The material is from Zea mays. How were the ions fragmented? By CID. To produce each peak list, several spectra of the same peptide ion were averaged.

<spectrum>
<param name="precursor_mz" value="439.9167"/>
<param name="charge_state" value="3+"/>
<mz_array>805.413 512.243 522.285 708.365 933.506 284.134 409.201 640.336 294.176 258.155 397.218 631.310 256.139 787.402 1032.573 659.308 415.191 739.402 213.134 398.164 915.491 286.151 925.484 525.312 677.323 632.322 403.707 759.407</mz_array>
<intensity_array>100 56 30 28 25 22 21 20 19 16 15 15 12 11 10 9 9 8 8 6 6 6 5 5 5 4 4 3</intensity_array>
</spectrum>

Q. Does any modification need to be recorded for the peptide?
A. No, nothing to report.

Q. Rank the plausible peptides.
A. VWVKPWLDFK
Probability: 99%

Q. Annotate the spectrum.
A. 256.139 -> internal PW-CO; 258.155 -> a2; 284.134 -> internal PW; 286.151 -> b2; 294.176 -> y2; 397.218 -> internal PWL; 409.201 -> y3; 415.191 -> internal WLD; 512.243 -> internal PWLD; 522.285 -> y4; 525.312 -> internal KPWL; 659.308 -> internal PWLDF; 708.365 -> y5; 787.402 -> y6-H2O; 805.413 -> y6; 915.491 -> y7-H2O; 933.506 -> y7; 1032.573 -> y8

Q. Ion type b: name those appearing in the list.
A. b2.

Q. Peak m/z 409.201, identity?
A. m/z 409.201: y3, the last 3 residues (DFK), charge 1+.